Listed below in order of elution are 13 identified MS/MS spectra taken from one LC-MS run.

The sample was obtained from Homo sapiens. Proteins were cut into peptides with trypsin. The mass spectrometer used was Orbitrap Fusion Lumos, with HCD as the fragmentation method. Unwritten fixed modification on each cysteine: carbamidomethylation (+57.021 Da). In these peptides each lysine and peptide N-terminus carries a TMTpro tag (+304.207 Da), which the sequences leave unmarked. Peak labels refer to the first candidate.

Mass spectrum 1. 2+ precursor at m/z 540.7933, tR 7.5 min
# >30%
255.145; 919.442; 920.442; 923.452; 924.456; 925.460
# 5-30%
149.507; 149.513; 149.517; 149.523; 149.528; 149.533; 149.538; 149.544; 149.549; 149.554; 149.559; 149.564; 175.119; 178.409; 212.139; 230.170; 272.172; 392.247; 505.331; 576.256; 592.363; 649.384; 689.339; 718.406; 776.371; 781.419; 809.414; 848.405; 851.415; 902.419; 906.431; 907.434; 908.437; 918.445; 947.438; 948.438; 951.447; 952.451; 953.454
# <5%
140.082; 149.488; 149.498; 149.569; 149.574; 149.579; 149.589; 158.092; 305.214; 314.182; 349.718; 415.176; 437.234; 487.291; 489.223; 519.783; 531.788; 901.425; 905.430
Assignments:
175.119 y1
272.172 y2
489.223 y4
576.256 y5
689.339 y6
392.247 b1
505.331 b2
592.363 b3
649.384 b4
809.414 b5
158.092 y1-NH3
255.145 y2-NH3
415.176 y3-NH3
781.419 a5
531.788 prec-H2O++
305.214 whole tag
Likeliest peptide: SLSGCPR, 0.99
Explained intensity: 19%
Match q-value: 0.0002

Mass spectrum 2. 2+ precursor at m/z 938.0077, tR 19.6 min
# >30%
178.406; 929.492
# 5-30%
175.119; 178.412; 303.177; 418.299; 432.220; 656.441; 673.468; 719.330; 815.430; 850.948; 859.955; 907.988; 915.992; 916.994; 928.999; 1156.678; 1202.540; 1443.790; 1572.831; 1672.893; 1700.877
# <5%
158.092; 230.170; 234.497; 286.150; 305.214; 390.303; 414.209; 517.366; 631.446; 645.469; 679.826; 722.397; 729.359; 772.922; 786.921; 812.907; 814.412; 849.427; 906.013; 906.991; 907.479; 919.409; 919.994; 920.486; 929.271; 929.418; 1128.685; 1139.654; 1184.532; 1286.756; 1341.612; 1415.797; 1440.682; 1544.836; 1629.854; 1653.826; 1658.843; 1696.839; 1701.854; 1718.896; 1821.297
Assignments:
175.119 y1
303.177 y3
432.220 y4
719.330 y7
919.409 y9
1202.540 y11
679.826 y12++
729.359 y13++
418.299 b1
517.366 b2
673.468 b3
1156.678 b7
1443.790 b10
722.397 b10++
1572.831 b11
786.921 b11++
1629.854 b12
815.430 b12++
1700.877 b13
850.948 b13++
158.092 y1-NH3
286.150 y3-NH3
414.209 y4-H2O
1184.532 y11-H2O
1341.612 y12-NH3
1440.682 y13-NH3
656.441 b3-NH3
1139.654 b7-NH3
390.303 a1
645.469 a3
1128.685 a7
1415.797 a10
1544.836 a11
1672.893 a13
928.999 prec-H2O++
929.492 prec-NH3++
305.214 whole tag
Likeliest peptide: IVRPWAEGTEEGAR, 0.99
Explained intensity: 67%
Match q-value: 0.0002

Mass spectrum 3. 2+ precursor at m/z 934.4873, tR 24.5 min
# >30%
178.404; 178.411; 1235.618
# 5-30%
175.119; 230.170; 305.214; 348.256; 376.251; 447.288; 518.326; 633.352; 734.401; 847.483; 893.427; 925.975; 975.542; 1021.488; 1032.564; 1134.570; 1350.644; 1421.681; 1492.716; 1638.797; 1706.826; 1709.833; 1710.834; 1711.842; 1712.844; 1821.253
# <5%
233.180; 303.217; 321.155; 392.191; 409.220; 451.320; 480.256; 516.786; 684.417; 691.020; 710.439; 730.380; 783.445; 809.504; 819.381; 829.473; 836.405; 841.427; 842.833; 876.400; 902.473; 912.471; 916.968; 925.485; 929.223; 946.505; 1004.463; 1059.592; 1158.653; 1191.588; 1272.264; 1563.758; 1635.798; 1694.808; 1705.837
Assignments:
175.119 y1
409.220 y3
480.256 y4
836.405 y7
893.427 y8
1021.488 y9
1134.570 y10
1235.618 y11
1350.644 y12
1421.681 y13
1492.716 y14
376.251 b1
447.288 b2
518.326 b3
633.352 b4
734.401 b5
847.483 b6
975.542 b7
1032.564 b8
321.155 y2-NH3
392.191 y3-NH3
819.381 y7-NH3
876.400 y8-NH3
1004.463 y9-NH3
829.473 b6-H2O
348.256 a1
925.485 prec-H2O++
925.975 prec-NH3++
305.214 whole tag
Likeliest peptide: AAADTLQGPMQAAYR, 0.99
Explained intensity: 41%
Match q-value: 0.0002

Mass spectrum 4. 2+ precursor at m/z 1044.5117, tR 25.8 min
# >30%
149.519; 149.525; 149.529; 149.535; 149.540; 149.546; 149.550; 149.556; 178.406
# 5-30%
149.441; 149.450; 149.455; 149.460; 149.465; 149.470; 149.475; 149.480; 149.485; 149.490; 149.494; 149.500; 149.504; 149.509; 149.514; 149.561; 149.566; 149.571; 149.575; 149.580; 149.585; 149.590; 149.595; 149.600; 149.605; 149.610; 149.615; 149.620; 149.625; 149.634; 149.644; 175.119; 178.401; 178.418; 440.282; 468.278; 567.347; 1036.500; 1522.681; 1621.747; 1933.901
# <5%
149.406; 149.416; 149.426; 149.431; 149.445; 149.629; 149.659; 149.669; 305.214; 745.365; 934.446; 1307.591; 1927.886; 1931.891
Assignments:
175.119 y1
745.365 y6
468.278 b1
567.347 b2
440.282 a1
305.214 whole tag
Likeliest peptide: YVSQNCVTSPMNIDR, 0.90
Explained intensity: 6%
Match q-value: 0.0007

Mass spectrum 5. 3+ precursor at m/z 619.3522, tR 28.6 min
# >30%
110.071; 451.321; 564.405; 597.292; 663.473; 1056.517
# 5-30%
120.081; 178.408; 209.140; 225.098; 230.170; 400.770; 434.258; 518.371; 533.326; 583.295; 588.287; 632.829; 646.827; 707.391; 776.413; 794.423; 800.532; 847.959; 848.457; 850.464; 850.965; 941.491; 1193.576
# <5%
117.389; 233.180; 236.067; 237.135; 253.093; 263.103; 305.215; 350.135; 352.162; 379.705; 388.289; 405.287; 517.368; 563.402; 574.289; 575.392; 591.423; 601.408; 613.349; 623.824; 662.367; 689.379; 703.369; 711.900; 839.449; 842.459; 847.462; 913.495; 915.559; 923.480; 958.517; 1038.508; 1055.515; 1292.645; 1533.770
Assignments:
451.321 y1
564.405 y2
663.473 y3
800.532 y4
400.770 y4++
915.559 y5
662.367 y9++
711.900 y10++
434.258 b1
533.326 b2
707.391 b4
794.423 b5
941.491 b6
1056.517 b7
1193.576 b8
597.292 b8++
1292.645 b9
646.827 b9++
703.369 b10++
689.379 b4-H2O
776.413 b5-H2O
923.480 b6-H2O
1038.508 b7-H2O
588.287 b8-H2O++
913.495 a6
613.349 prec-H2O+++
209.140 internal-HV-CO
225.098 internal-DH-CO
237.135 internal-HV
253.093 internal-DH
263.103 internal-FD
350.135 internal-SFD
352.162 internal-DHV
110.071 H immonium
120.081 F immonium
305.215 whole tag
Likeliest peptide: EVSSSFDHVIK, 0.99
Explained intensity: 80%
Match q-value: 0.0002

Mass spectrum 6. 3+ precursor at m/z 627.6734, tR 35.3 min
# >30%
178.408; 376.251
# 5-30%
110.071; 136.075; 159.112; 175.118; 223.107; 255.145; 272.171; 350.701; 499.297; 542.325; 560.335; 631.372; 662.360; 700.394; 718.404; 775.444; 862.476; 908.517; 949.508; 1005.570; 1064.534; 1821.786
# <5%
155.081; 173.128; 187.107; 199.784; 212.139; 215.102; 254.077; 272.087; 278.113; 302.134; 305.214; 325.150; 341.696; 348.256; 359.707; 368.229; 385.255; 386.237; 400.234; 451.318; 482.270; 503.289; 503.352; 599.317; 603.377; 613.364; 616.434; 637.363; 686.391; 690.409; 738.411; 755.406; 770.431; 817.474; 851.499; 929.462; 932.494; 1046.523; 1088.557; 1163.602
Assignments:
175.118 y1
272.171 y2
385.255 y3
499.297 y4
662.360 y5
775.444 y6
862.476 y7
949.508 y8
1064.534 y9
1163.602 y10
376.251 b1
560.335 b3
631.372 b4
718.404 b5
817.474 b6
932.494 b7
255.145 y2-NH3
368.229 y3-NH3
482.270 y4-NH3
1046.523 y9-H2O
542.325 b3-H2O
613.364 b4-H2O
700.394 b5-H2O
1088.557 b9-H2O
348.256 a1
603.377 a4
690.409 a5
159.112 internal-SV-CO
187.107 internal-SV
215.102 internal-VD
278.113 internal-YN
302.134 internal-SVD
136.075 Y immonium
305.214 whole tag
Likeliest peptide: APSASVDSSLYNLPR, 0.99
Explained intensity: 63%
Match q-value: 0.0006

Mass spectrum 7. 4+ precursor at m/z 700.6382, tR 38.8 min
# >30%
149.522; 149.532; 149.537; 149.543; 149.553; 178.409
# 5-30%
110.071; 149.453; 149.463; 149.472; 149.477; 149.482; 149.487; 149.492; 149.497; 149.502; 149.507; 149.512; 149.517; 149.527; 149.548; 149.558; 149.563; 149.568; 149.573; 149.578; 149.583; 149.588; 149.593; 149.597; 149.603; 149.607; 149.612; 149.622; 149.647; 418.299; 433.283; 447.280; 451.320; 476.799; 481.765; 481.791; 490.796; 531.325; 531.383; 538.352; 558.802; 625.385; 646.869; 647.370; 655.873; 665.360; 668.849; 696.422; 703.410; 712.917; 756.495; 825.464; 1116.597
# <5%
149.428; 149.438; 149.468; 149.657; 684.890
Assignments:
451.320 y1
538.352 y2
625.385 y3
696.422 y4
825.464 y5
481.765 y6++
1116.597 y8
558.802 y8++
418.299 b1
531.383 b2
756.495 b5
447.280 b6++
490.796 b7++
655.873 b11++
481.791 b7-H2O++
531.325 b8-H2O++
646.869 b11-H2O++
703.410 b12-H2O++
110.071 H immonium
647.370 b11-H2O++ 13C
Likeliest peptide: LLPAGHSVSGSLLM[Oxidation]PGHEASSK, 0.99
Explained intensity: 22%
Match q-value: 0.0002

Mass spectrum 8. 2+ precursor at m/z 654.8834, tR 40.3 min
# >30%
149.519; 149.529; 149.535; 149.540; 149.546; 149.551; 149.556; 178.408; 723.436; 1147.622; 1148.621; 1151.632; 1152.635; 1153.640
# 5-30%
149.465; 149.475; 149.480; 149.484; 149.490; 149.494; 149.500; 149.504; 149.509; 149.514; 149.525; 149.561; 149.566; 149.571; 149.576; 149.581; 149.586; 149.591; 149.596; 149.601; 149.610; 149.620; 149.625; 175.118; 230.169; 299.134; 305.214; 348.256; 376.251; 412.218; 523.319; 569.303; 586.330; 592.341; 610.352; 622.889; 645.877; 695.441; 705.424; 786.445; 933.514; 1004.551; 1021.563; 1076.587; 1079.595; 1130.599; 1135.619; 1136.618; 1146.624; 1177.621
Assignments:
175.118 y1
586.330 y5
786.445 y7
933.514 y8
376.251 b1
523.319 b2
610.352 b3
723.436 b4
1021.563 b7
569.303 y5-NH3
592.341 b3-H2O
705.424 b4-H2O
348.256 a1
695.441 a4
645.877 prec-H2O++
305.214 whole tag
Likeliest peptide: AFSLPSNLR, 0.99
Explained intensity: 17%
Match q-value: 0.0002

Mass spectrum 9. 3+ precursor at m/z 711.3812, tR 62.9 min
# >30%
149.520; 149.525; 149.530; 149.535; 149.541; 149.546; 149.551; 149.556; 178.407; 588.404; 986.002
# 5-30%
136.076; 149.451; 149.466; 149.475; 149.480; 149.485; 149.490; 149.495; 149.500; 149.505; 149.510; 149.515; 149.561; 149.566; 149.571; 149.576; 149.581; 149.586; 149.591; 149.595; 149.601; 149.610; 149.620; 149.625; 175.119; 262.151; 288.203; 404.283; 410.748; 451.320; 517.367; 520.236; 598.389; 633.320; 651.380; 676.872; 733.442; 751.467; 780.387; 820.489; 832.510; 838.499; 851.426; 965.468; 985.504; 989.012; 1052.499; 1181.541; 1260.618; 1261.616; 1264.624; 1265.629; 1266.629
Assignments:
175.119 y1
262.151 y2
520.236 y4
633.320 y5
780.387 y6
851.426 y7
965.468 y8
1052.499 y9
1181.541 y10
404.283 b1
517.367 b2
588.404 b3
751.467 b4
838.499 b5
820.489 b5-H2O
136.076 Y immonium
Likeliest peptide: VLAYSIESNAFIEESR, 0.99
Explained intensity: 24%
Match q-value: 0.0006

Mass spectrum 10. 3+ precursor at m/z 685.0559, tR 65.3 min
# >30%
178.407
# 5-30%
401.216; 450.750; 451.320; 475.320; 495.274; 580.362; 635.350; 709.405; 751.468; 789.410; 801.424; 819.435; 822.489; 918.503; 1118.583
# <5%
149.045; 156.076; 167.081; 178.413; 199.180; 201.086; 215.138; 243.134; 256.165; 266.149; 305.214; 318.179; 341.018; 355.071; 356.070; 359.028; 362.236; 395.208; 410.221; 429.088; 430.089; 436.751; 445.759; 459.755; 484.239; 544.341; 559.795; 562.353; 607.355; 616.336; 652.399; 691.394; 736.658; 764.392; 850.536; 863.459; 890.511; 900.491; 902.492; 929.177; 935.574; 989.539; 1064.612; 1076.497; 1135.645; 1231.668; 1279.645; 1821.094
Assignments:
451.320 y1
580.362 y2
709.405 y3
822.489 y4
935.574 y5
1064.612 y6
1135.645 y7
362.236 b1
475.320 b2
635.350 b3
819.435 b5
918.503 b6
989.539 b7
1118.583 b8
1231.668 b9
562.353 y2-H2O
691.394 y3-H2O
801.424 b5-H2O
900.491 b6-H2O
607.355 a3
890.511 a6
201.086 internal-AE
215.138 internal-EI-CO
243.134 internal-EI
484.239 internal-PSVAE
305.214 whole tag
Likeliest peptide: GLCPSVAEIIEEK, 0.99
Explained intensity: 44%
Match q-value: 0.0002

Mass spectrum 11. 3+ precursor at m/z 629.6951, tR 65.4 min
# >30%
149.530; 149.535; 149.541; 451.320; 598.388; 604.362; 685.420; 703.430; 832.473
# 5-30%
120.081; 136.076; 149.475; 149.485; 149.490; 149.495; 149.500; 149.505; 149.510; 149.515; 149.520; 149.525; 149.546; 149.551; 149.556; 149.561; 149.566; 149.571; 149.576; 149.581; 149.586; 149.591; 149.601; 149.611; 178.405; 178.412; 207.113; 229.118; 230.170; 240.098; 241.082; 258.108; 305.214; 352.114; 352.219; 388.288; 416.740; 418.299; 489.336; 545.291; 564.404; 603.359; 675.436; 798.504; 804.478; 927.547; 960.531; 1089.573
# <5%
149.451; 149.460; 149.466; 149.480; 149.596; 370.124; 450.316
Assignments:
451.320 y1
598.388 y2
685.420 y3
798.504 y4
927.547 y5
418.299 b1
489.336 b2
604.362 b3
703.430 b4
832.473 b5
960.531 b6
1089.573 b7
675.436 a4
804.478 a5
229.118 internal-VE
240.098 internal-EQ-H2O
258.108 internal-EQ
120.081 F immonium
305.214 whole tag
Likeliest peptide: LADVEQELSFK, 0.99
Explained intensity: 52%
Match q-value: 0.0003

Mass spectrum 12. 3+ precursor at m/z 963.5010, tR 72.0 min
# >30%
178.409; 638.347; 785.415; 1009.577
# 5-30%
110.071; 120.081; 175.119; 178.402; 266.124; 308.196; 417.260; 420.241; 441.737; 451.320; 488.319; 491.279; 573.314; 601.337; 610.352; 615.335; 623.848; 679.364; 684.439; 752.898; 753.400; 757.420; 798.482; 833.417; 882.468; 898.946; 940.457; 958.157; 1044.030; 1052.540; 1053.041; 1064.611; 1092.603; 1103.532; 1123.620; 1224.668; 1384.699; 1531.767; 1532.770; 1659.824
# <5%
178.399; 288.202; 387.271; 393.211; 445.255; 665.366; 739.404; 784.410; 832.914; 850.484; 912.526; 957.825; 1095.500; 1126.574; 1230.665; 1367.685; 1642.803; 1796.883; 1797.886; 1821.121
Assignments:
175.119 y1
288.202 y2
387.271 y3
488.319 y4
684.439 y6
798.482 y7
912.526 y8
1009.577 y9
1123.620 y10
1224.668 y11
1384.699 y12
1531.767 y13
1659.824 y14
1796.883 y15
898.946 y15++
1052.540 y18++
420.241 b1
491.279 b2
638.347 b3
785.415 b4
882.468 b5
1092.603 b7
615.335 b8++
679.364 b9++
752.898 b10++
832.914 b11++
940.457 b13++
1642.803 y14-NH3
1044.030 y18-NH3++
610.352 a3
757.420 a4
1064.611 a7
957.825 prec-NH3+++
266.124 internal-HQ
308.196 internal-PPL
445.255 internal-PPLH
573.314 internal-PPLHQ
110.071 H immonium
120.081 F immonium
753.400 b10++ 13C
833.417 b11++ 13C
958.157 prec-NH3+++ 13C
1053.041 y18++ 13C
1532.770 y13 13C
1797.886 y15 13C
Likeliest peptide: DAFFPPLHQFCTNPNNPVTVIR, 0.99
Explained intensity: 76%
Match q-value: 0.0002

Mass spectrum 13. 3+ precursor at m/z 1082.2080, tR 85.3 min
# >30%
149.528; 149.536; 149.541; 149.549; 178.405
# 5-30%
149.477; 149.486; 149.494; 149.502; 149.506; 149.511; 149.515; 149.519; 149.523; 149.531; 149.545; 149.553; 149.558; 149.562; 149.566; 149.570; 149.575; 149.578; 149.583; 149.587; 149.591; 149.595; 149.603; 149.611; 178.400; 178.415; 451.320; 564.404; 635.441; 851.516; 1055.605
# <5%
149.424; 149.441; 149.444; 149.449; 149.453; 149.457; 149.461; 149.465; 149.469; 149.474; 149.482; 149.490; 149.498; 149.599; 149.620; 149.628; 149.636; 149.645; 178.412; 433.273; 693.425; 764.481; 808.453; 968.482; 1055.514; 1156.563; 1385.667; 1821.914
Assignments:
451.320 y1
564.404 y2
635.441 y3
764.481 y4
851.516 y5
1055.605 y7
433.273 b1
693.425 b3
808.453 b4
968.482 b5
1055.514 b6
1156.563 b7
1385.667 b9
Likeliest peptide: QFLDCSTTQSDLSLCEGFSEALK, 0.90
Explained intensity: 9%
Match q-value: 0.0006